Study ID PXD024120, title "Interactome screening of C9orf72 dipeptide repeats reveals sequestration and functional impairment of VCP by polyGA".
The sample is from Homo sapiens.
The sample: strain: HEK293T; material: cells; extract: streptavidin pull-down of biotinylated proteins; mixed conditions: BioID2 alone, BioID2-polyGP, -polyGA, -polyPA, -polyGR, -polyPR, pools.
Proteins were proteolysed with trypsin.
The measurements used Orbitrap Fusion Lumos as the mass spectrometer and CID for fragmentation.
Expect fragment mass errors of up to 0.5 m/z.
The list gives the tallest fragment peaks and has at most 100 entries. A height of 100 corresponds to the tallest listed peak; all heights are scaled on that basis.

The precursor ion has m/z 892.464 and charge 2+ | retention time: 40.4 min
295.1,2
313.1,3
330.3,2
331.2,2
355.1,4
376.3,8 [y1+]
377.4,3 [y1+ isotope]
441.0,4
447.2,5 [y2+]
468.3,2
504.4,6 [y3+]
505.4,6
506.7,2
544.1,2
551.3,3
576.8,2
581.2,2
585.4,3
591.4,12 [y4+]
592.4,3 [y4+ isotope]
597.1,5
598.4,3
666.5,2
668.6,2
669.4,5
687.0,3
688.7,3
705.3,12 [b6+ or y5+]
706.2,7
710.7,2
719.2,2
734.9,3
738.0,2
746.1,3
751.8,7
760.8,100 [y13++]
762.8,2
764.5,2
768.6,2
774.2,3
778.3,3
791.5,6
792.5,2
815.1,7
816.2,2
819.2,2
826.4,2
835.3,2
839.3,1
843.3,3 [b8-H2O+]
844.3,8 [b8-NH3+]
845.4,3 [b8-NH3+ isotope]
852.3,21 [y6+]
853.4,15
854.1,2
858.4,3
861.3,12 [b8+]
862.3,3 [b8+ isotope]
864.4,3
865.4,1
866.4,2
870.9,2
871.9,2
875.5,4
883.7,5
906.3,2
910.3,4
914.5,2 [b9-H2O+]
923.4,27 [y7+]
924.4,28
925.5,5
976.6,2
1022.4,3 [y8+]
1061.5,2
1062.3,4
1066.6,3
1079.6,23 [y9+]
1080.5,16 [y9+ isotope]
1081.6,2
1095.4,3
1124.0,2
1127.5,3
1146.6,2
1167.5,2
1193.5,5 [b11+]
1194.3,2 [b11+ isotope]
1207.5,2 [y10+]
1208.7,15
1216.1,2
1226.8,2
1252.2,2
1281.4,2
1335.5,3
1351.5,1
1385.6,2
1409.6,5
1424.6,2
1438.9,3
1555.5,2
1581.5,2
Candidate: YTPSQQGVAFNSGAK[+229.1629]
Confidence in the match: 99%
Modifications: a TMT 6/10/11-plex tag on K15
Monoisotopic mass: 1782.9104 Da
Matched intensity: 51%
Protein match: SNW domain-containing protein 1 (SNW1, Q13573)
Protein positions: 179-193
Order not shown by the fragments: Y1-T2, P3-Q5, F10-N11